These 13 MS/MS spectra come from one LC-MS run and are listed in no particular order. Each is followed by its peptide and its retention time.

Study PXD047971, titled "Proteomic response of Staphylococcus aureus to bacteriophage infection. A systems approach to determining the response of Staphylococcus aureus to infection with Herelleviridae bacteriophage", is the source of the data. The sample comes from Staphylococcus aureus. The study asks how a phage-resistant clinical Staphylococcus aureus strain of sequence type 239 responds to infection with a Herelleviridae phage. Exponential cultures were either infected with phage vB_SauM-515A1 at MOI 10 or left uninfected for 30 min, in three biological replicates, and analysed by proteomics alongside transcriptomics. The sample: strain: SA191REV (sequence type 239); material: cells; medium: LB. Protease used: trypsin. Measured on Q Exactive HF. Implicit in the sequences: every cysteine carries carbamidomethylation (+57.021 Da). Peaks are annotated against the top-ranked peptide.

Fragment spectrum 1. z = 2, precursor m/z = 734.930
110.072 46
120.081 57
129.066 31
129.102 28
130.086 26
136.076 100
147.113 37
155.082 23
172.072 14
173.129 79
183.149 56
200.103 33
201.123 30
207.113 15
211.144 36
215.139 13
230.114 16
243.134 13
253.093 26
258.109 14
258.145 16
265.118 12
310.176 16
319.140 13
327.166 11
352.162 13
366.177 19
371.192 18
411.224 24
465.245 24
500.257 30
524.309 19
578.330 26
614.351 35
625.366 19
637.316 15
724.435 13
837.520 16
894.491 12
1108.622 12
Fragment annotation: {"y1 +K": 147.11, "y5": 625.37, "y6 +V": 724.44, "y7 +L": 837.52, "b2 +SL": 201.12, "b3 +G": 258.15, "y1-H2O": 129.10, "y1-NH3": 130.09, "a2": 173.13, "int. GNF": 319.14, "int. VHD": 352.16, "int. HDI": 366.18, "int. LVHD": 465.25, "immonium H": 110.07, "immonium F": 120.08}
Suggested sequence: SLGNFILVHDIIK
Certainty: confident, 99%
tR = 95.3 min

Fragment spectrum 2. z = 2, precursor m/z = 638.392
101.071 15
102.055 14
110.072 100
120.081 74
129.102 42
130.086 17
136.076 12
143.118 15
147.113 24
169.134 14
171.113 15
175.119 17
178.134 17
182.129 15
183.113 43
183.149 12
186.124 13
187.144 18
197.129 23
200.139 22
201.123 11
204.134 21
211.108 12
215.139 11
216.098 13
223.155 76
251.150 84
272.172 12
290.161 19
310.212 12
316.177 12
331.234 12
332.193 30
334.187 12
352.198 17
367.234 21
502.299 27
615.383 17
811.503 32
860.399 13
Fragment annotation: {"y1 +K": 147.11, "y2 +G": 204.13, "y4 +GA": 332.19, "y6 +GI": 502.30, "y7 +I": 615.38, "y9 +PV": 811.50, "b2 +HL": 251.15, "b3 +T": 352.20, "y1-H2O": 129.10, "y1-NH3": 130.09, "y2-H2O": 186.12, "b3-H2O": 334.19, "a2": 223.16, "int. IG-CO": 143.12, "int. PV-CO": 169.13, "int. IG": 171.11, "int. LT-CO": 187.14, "int. PV": 197.13, "int. LT": 215.14, "int. IPV": 310.21, "int. PVIG": 367.23, "immonium H": 110.07}
Suggested sequence: HLTIPVIGIGAGK
Certainty: confident, 99%
tR = 81.8 min

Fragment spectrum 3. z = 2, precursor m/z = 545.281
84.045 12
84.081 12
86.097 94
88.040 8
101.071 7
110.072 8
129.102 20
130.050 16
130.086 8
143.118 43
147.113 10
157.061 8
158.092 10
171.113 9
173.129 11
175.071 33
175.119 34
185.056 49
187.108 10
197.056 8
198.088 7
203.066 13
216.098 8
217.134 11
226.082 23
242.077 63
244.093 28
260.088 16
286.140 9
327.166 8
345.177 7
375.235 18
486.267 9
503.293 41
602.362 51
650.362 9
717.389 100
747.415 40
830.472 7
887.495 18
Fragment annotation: {"y1 +R": 175.12, "y3 +SL": 375.24, "y4 +Q": 503.29, "y5 +V": 602.36, "y6 +D": 717.39, "y7 +I": 830.47, "y8 +G": 887.50, "b2 +DS": 203.07, "b3 +G": 260.09, "y1-NH3": 158.09, "y4-NH3": 486.27, "b2-H2O": 185.06, "b3-H2O": 242.08, "a1": 88.04, "a2": 175.07, "int. GI-CO": 143.12, "int. GI": 171.11, "int. QS-H2O": 198.09, "int. QS": 216.10, "int. GID": 286.14, "immonium Q-NH3": 84.05, "immonium L/I": 86.10, "immonium Q": 101.07}
Suggested sequence: DSGIDVQSLR
Certainty: confident, 99%
tR = 61.7 min

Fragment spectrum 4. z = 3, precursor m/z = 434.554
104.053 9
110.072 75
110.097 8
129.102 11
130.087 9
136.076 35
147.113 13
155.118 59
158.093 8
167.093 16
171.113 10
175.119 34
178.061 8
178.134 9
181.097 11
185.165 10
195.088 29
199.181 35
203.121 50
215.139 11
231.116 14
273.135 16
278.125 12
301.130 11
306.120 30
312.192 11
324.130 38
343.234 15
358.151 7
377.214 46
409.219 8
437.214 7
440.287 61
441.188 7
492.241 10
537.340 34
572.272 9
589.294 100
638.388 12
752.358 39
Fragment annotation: {"y1 +R": 175.12, "y3 +TT": 377.21, "y4 +D": 492.24, "y5 +P": 589.29, "y6 +Y": 752.36, "y1-NH3": 158.09, "y5-NH3": 572.27, "a2": 199.18, "int. GH-CO": 167.09, "int. GH": 195.09, "int. HY-CO": 273.14, "int. HY": 301.13, "int. EGH-H2O": 306.12, "int. EGH": 324.13, "int. GHY": 358.15, "int. LEGH": 437.21, "immonium H": 110.07, "immonium Y": 136.08}
Suggested sequence: LLEGHYPDTTR
Certainty: confident, 99%
Probably co-isolated: VMTPPPVK, charge 2, m/z 434.75; its peaks: y1 147.11, b2 231.12, y3 343.23, y4 440.29, y5 537.34, y6 638.39
tR = 48.3 min

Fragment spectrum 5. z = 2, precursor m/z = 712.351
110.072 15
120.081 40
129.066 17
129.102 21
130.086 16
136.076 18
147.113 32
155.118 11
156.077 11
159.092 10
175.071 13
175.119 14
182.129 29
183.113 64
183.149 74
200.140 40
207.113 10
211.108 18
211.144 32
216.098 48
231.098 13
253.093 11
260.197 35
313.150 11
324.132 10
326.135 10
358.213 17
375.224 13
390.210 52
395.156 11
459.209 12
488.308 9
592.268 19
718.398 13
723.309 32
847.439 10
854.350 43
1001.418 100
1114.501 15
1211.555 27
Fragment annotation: {"y1 +K": 147.11, "y2 +I": 260.20, "y3 +D": 375.22, "y4 +L": 488.31, "y6 +TE": 718.40, "y7 +E": 847.44, "y1-H2O": 129.10, "y1-NH3": 130.09, "b2-NH3": 211.11, "b3-NH3": 326.14, "a2": 200.14, "int. TELD": 459.21, "immonium F": 120.08}
Suggested sequence: QVDSFETELDIK
Certainty: confident, 99%
tR = 77.9 min

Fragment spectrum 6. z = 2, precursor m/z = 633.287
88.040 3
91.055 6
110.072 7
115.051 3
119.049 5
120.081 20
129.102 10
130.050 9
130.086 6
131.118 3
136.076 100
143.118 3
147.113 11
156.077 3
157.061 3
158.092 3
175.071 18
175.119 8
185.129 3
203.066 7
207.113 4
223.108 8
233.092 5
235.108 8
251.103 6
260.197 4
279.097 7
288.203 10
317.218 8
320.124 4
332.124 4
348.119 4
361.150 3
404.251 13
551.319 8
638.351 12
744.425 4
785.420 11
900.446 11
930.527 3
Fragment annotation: {"y1 +K": 147.11, "y2 +L": 260.20, "y3 +G": 317.22, "y4 +S": 404.25, "y5 +F": 551.32, "y6 +S": 638.35, "y7 +F": 785.42, "y8 +D": 900.45, "b2 +DS": 203.07, "y1-H2O": 129.10, "y1-NH3": 130.09, "b3-H2O": 348.12, "a1": 88.04, "a2": 175.07, "int. FS-CO": 207.11, "int. SY-CO": 223.11, "int. SY-H2O": 233.09, "int. FS": 235.11, "int. SY": 251.10, "int. YD": 279.10, "immonium F": 120.08, "immonium Y": 136.08}
Suggested sequence: DSYDFSFSGLK
Certainty: confident, 99%
tR = 84.9 min

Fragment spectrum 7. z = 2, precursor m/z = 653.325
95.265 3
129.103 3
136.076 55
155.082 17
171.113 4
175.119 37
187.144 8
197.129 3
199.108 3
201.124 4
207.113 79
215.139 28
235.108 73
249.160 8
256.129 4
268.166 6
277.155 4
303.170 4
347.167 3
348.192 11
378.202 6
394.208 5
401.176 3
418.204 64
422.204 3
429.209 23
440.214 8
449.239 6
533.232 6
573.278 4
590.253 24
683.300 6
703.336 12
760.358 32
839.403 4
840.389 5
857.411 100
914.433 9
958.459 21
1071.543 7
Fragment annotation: {"y1 +R": 175.12, "y3 +GD": 347.17, "y4 +A": 418.20, "y5 +D": 533.23, "y6 +G": 590.25, "y7 +L": 703.34, "y8 +G": 760.36, "y9 +P": 857.41, "y9^2+": 429.21, "y10 +T": 958.46, "y11 +I": 1071.54, "b2 +AY": 235.11, "b3 +I": 348.19, "b4 +T": 449.24, "y4-NH3": 401.18, "y9-H2O": 839.40, "y9-NH3": 840.39, "a2": 207.11, "int. PG": 155.08, "int. GL": 171.11, "int. IT-CO": 187.14, "int. IT-H2O": 197.13, "int. TP": 199.11, "int. IT": 215.14, "int. YI-CO": 249.16, "int. TPG": 256.13, "int. PGL": 268.17, "int. YI": 277.16, "int. YIT": 378.20, "int. PGLGD": 440.21, "immonium Y": 136.08}
Suggested sequence: AYITPGLGDAGDR
Certainty: confident, 99%
tR = 62.4 min

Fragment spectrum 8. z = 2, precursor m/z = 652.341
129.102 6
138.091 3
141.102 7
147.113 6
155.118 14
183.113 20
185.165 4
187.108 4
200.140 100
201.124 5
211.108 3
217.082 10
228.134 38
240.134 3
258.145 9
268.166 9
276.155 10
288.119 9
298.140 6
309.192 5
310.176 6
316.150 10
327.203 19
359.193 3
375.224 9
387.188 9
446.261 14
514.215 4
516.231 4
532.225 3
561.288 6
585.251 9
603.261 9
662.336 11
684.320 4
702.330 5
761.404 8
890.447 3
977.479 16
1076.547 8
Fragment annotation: {"y1 +K": 147.11, "y2 +E": 276.16, "y3 +V": 375.22, "y4 +A": 446.26, "y5 +D": 561.29, "y6 +T": 662.34, "y7 +V": 761.40, "y8 +E": 890.45, "y9 +S": 977.48, "y10 +V": 1076.55, "b2 +NL": 228.13, "b3 +V": 327.20, "y1-H2O": 129.10, "y2-H2O": 258.15, "b2-NH3": 211.11, "b3-H2O": 309.19, "b3-NH3": 310.18, "a2": 200.14, "int. VT-H2O": 183.11, "int. VS": 187.11, "int. VT": 201.12, "int. SE": 217.08, "int. TDA": 288.12, "int. VSE-H2O": 298.14, "int. VSE": 316.15, "int. VTDA": 387.19}
Suggested sequence: NLVSEVTDAVEK
Certainty: confident, 99%
tR = 83.4 min

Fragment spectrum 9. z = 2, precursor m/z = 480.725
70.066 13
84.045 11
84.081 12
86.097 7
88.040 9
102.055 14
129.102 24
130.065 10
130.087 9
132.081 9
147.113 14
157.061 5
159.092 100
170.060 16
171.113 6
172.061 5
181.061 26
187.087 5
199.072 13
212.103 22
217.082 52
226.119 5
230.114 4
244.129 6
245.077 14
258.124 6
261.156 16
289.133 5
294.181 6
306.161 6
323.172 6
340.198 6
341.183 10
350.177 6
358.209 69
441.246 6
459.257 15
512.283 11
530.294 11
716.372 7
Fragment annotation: {"y1 +K": 147.11, "y2 +N": 261.16, "y3 +P": 358.21, "y4 +T": 459.26, "y5 +A": 530.29, "y6 +W": 716.37, "b2 +DE": 245.08, "y1-H2O": 129.10, "y1-NH3": 130.09, "y2-NH3": 244.13, "y3-H2O": 340.20, "y3-NH3": 341.18, "y4-H2O": 441.25, "y5-H2O": 512.28, "y6-NH3^2+": 350.18, "a1": 88.04, "a2": 217.08, "int. PN": 212.10, "int. WA": 258.12, "immonium P": 70.07, "immonium E-H2O": 84.05, "immonium K-NH3": 84.08, "immonium E": 102.06, "immonium W": 159.09}
Suggested sequence: DEWATPNK
Certainty: confident, 99%
tR = 45.0 min

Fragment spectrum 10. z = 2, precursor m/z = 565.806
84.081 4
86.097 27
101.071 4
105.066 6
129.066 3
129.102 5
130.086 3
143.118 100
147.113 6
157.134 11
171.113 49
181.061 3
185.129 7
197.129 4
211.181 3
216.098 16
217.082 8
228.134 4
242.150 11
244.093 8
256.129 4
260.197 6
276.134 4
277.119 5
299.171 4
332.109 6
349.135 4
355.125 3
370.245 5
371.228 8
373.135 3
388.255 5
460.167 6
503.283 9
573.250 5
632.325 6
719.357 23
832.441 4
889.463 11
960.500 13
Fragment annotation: {"y1 +K": 147.11, "y2 +L": 260.20, "y3 +Q": 388.26, "y4 +D": 503.28, "y5 +E": 632.33, "y6 +S": 719.36, "y7 +L": 832.44, "y8 +G": 889.46, "y9 +A": 960.50, "b2 +AV": 171.11, "b3 +A": 242.15, "b4 +G": 299.17, "y1-H2O": 129.10, "y1-NH3": 130.09, "y3-H2O": 370.25, "y3-NH3": 371.23, "a2": 143.12, "int. AG": 129.07, "int. DQ-CO": 216.10, "int. SE": 217.08, "int. VAG": 228.13, "int. DQ": 244.09, "int. SED": 332.11, "int. EDQ-H2O": 355.13, "int. EDQ": 373.14, "int. SEDQ": 460.17, "immonium K-NH3": 84.08, "immonium L/I": 86.10, "immonium Q": 101.07}
Suggested sequence: AVAGLSEDQLK
Certainty: confident, 99%
tR = 56.3 min

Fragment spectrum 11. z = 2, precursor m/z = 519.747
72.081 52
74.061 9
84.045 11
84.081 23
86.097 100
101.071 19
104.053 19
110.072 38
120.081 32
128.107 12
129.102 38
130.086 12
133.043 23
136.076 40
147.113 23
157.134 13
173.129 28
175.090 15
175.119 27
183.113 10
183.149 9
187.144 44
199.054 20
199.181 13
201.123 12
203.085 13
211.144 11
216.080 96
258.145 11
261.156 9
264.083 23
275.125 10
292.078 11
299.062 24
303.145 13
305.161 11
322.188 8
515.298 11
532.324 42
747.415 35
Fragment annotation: {"y1 +R": 175.12, "y2 +F": 322.19, "y4 +PL": 532.32, "y6 +SQ": 747.42, "b2 +CM": 292.08, "y2-NH3": 305.16, "y4-NH3": 515.30, "a1": 133.04, "a2": 264.08, "immonium Q-NH3": 84.05, "immonium L/I": 86.10, "immonium Q": 101.07, "immonium M": 104.05, "immonium F": 120.08}
Suggested sequence: CMSQPLFR
Certainty: confident, 99%
tR = 61.7 min

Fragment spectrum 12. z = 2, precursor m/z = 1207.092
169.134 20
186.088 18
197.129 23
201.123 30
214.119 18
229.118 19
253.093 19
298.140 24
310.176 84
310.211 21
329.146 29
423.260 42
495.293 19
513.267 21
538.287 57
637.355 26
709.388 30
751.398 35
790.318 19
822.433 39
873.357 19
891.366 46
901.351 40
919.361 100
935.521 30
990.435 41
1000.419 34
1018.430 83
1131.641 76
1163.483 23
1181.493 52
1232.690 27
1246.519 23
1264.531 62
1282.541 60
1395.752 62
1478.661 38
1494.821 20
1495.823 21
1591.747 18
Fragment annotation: {"y2 +YK": 310.18, "y3 +L": 423.26, "y4 +D": 538.29, "y5 +V": 637.36, "y6 +N": 751.40, "y7 +A": 822.43, "y8 +L": 935.52, "y10 +PV": 1131.64, "y11 +T": 1232.69, "y12 +Y": 1395.75, "y13 +V": 1494.82, "b2 +EV": 229.12, "b8": 919.36, "b9 +V": 1018.43, "b10 +Y": 1181.49, "b11 +T": 1282.54, "b13 +PV": 1478.66, "b14 +L": 1591.75, "b3-H2O": 298.14, "b8-H2O": 901.35, "b9-H2O": 1000.42, "b10-H2O": 1163.48, "b11-H2O": 1264.53, "a2": 201.12, "a8": 891.37, "a9": 990.44, "int. PV-CO": 169.13, "int. AN": 186.09, "int. PV": 197.13, "int. NV": 214.12, "int. DH": 253.09, "int. PVL": 310.21, "int. NVD": 329.15, "int. PVLAN": 495.29, "y13 isotope": 1495.82}
Suggested sequence: EVSMGYDHVYTPVLANVDLYK
Certainty: confident, 99%
tR = 92.0 min

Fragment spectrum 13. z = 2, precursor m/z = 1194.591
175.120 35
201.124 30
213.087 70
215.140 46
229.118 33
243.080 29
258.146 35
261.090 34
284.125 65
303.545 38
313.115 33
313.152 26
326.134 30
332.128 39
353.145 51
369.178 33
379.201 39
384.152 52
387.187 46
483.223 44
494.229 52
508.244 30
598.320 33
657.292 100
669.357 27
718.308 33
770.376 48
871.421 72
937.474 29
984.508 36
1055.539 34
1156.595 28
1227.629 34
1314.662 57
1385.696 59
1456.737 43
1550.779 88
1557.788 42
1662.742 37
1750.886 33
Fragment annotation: {"y3 +MTK": 379.20, "y4 +D": 494.23, "y5 +Y": 657.29, "y6 +I": 770.38, "y7 +T": 871.42, "y8 +L": 984.51, "y9 +A": 1055.54, "y10 +T": 1156.60, "y11 +A": 1227.63, "y12 +S": 1314.66, "y13 +A": 1385.70, "y14 +A": 1456.74, "y15 +T": 1557.79, "b3 +TGV": 258.15, "b4 +E": 387.19, "b7 +MEA": 718.31, "b4-H2O": 369.18, "int. VE-CO": 201.12, "int. LT": 215.14, "int. VE": 229.12, "int. EM-H2O": 243.08, "int. EM": 261.09, "int. MEA": 332.13}
Suggested sequence: TGVEMEALTAASATALTIYDMTK
Certainty: confident, 99%
tR = 123.2 min